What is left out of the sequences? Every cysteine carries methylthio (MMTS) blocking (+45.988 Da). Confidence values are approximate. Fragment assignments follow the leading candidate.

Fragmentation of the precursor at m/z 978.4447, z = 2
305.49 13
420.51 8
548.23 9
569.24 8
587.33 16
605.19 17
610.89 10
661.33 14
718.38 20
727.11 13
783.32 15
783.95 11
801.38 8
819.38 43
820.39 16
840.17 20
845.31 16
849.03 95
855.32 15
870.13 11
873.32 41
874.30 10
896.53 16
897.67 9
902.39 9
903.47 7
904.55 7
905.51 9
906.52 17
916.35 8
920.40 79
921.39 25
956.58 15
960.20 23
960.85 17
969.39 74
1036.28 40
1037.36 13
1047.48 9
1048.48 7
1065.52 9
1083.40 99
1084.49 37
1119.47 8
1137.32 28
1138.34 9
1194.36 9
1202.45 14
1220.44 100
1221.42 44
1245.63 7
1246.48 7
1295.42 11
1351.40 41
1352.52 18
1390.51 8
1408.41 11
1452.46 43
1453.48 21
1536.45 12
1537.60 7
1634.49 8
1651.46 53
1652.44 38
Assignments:
m/z 548.23: y_5
m/z 661.33: y_6
m/z 819.38: y_8
m/z 920.40: y_9
m/z 1083.40: y_10
m/z 1220.44: y_11
m/z 610.89: y_11++
m/z 1351.40: y_12
m/z 1452.46: y_13
m/z 727.11: y_13++
m/z 783.32: y_14++
m/z 849.03: y_15++
m/z 906.52: y_16++
m/z 605.19: b_6
m/z 873.32: b_8
m/z 1036.28: b_9
m/z 1137.32: b_10
m/z 569.24: b_10++
m/z 1194.36: b_11
m/z 1295.42: b_12
m/z 1408.41: b_13
m/z 1536.45: b_14
m/z 1651.46: b_15
m/z 905.51: b_17++
m/z 801.38: y_8-H2O
m/z 902.39: y_9-H2O
m/z 1202.45: y_11-H2O
m/z 855.32: b_8-H2O
m/z 1119.47: b_10-H2O
m/z 1390.51: b_13-H2O
m/z 1634.49: b_15-NH3
m/z 845.31: a_8
m/z 969.39: precursor-H2O++
m/z 820.39: y_8 iso1
m/z 874.30: b_8 iso1
m/z 903.47: y_9-H2O iso1
m/z 921.39: y_9 iso1
m/z 1037.36: b_9 iso1
m/z 1084.49: y_10 iso1
m/z 1138.34: b_10 iso1
m/z 1221.42: y_11 iso1
m/z 1352.52: y_12 iso1
m/z 1453.48: y_13 iso1
m/z 1537.60: b_14 iso1
m/z 1652.44: b_15 iso1
Potential peptides: {"SGDMLTMHYTGTLQDGTK": 0.99}
Modified residues: none; Formula: C81H130N22O30S2; Theoretical neutral mass: 1954.8765 Da; Share of listed intensity explained: 84%; Cleavages seen: 15 of 17; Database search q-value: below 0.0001

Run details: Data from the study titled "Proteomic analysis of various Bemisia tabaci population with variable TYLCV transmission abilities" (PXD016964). The sample analysed here came from Bemisia tabaci. Enzyme: trypsin. Acquisition was done on LTQ Orbitrap Velos. Expect fragment mass errors of up to 0.5 m/z.